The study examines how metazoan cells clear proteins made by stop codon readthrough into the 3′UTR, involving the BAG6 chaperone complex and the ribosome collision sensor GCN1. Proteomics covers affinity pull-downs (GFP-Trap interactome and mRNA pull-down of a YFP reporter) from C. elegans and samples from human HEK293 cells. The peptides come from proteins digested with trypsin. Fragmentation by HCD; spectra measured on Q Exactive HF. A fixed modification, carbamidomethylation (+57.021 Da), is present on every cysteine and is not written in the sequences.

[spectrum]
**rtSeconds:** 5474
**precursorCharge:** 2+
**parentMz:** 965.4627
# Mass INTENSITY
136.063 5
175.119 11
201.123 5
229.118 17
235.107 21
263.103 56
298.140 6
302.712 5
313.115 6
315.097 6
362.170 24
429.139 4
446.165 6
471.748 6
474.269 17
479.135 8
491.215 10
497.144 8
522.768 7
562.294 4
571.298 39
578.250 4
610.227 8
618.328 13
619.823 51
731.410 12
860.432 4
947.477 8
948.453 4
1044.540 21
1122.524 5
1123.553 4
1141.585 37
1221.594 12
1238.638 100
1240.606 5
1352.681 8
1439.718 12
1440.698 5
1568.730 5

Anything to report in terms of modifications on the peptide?
No, nothing to report.

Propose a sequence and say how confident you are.
DFVESNPPPSELGSPTTR [confident, 99%]

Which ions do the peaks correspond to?
175.119: y1
201.123: int. VE-CO
229.118: int. VE
235.107: a2
263.103: b2
362.170: b3
474.269: y4
491.215: b4
522.768: y10++
562.294: y11-H2O++
571.298: y11++
578.250: b5
618.328: y6
619.823: y12++
731.410: y7
860.432: y8
947.477: y9
1044.540: y10
1123.553: y11-H2O
1141.585: y11
1221.594: y12-NH3
1238.638: y12
1352.681: y13
1439.718: y14
1568.730: y15

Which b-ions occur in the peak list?
b2, b3, b4 and b5.

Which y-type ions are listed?
y1, y4, y6, y7, y8, y9, y10, y11, y12, y13, y14 and y15.